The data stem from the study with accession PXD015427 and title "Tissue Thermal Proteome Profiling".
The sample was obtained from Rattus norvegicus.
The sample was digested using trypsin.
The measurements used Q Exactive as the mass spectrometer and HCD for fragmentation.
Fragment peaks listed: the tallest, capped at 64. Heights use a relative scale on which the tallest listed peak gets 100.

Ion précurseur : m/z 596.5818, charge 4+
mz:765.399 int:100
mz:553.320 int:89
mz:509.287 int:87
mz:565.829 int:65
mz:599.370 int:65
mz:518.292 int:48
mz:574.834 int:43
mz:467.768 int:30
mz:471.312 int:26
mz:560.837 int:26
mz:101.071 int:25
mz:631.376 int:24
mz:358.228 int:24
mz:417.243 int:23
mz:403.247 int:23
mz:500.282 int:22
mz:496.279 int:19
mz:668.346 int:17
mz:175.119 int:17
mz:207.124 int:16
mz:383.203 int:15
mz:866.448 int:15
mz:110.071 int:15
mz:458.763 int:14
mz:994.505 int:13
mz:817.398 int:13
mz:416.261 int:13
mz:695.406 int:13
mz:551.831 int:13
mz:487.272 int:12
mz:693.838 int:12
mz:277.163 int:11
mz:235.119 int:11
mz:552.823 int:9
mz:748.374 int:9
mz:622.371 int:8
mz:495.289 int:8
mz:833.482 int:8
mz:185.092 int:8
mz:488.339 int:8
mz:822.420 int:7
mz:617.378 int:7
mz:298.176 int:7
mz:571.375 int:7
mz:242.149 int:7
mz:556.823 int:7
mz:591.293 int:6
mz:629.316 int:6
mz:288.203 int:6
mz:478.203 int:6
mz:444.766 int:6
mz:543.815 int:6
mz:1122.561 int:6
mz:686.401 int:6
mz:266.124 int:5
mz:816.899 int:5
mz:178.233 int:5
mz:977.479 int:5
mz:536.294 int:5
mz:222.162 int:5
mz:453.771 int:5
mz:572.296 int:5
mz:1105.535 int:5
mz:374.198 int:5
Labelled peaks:
* 101.071 = imm(Q)
* 110.071 = imm(H)
* 175.119 = y1
* 207.124 = int PH-CO
* 235.119 = int PH
* 242.149 = int IQ
* 266.124 = int HQ
* 277.163 = y4²⁺
* 288.203 = y2
* 358.228 = b1
* 374.198 = y6-H2O²⁺
* 383.203 = y6²⁺
* 416.261 = y3
* 417.243 = b5²⁺
* 458.763 = b6-H2O²⁺
* 467.768 = b6²⁺
* 471.312 = b2
* 478.203 = int PDHQ
* 509.287 = b7-H2O²⁺
* 518.292 = b7²⁺
* 536.294 = y4-NH3
* 553.320 = y4
* 565.829 = b8-H2O²⁺
* 571.375 = a3
* 574.834 = b8²⁺
* 599.370 = b3
* 622.371 = b9-H2O²⁺
* 631.376 = b9²⁺
* 668.346 = y5
* 686.401 = b10-H2O²⁺
* 695.406 = b10²⁺
* 748.374 = y6-NH3
* 765.399 = y6
* 833.482 = b5
* 866.448 = y7
* 977.479 = y8-NH3
* 994.505 = y8
* 1105.535 = y9-NH3
* 1122.561 = y9
First choice: [TMT6plex]-QIQPHTTIIQQTPDHQLR, very high, 99%
Mods: a TMT 6/10/11-plex tag on the N-terminus; Formula: C101[13C]4H172N31[15N]O31; Calculated mass: 2382.2971 Da; Share of listed intensity explained: 78%; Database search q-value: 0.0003; Measured neutral mass: 2382.298 Da; Residues the ladder does not order: P4-H5